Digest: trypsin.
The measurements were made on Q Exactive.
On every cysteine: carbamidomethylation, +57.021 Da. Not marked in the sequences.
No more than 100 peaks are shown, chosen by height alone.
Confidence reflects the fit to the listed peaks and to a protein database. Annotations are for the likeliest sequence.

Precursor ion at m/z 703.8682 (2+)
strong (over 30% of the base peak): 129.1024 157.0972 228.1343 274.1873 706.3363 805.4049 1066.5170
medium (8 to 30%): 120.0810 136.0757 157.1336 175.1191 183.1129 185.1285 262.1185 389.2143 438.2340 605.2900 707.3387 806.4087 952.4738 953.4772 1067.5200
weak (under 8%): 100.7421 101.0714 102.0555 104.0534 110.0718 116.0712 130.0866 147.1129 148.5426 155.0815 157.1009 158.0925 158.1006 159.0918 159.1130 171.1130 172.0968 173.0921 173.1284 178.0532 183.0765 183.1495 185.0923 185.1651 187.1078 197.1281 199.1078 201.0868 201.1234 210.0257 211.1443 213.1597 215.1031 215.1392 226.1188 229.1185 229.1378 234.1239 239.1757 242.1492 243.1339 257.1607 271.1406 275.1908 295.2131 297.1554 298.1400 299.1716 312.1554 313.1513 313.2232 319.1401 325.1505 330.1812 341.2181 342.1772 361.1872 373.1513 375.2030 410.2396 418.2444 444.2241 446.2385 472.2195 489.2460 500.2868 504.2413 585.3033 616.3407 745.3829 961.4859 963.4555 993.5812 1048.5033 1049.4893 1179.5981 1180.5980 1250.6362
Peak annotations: 175.1191 [y(1)], 274.1873 [y(2)], 389.2143 [y(3)], 504.2413 [y(4)], 605.2900 [y(5)], 706.3363 [y(6)], 805.4049 [y(7)], 952.4738 [y(8)], 1066.5170 [y(9)], 1179.5981 [y(10)], 1250.6362 [y(11)], 157.0972 [b(2)], 228.1343 [b(3)], 341.2181 [b(4)], 158.0925 [y(1)-NH3], 257.1607 [y(2)-NH3], 1048.5033 [y(9)-H2O], 1049.4893 [y(9)-NH3], 438.2340 [b(5)-NH3], 585.3033 [b(6)-NH3], 129.1024 [a(2)], 313.2232 [a(4)], 157.1336 [internal-AI-CO], 171.1130 [internal-VA], 173.1284 [internal-VT-CO], 183.1129 [internal-VT-H2O], 185.1285 [internal-AI], 187.1078 [internal-DV-CO], 201.1234 [internal-VT], 215.1031 [internal-DV], 234.1239 [internal-NF-CO], 262.1185 [internal-NF], 299.1716 [internal-AIN], 361.1872 [internal-NFV], 375.2030 [internal-INF], 446.2385 [internal-AINF], 120.0810 [imm F], 229.1378 [b(3) 13C], 275.1908 [y(2) 13C], 707.3387 [y(6) 13C], 806.4087 [y(7) 13C], 953.4772 [y(8) 13C], 1067.5200 [y(9) 13C], 1180.5980 [y(10) 13C]
Peptide call: GVAINFVTTDDVR [confident]
Elemental formula: C61H99N17O21
Calculated mass: 1405.7201 Da
Mass error: +1.2 ppm
Bonds covered: 11 of 12
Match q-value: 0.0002
Precursor neutral mass: 1405.722 Da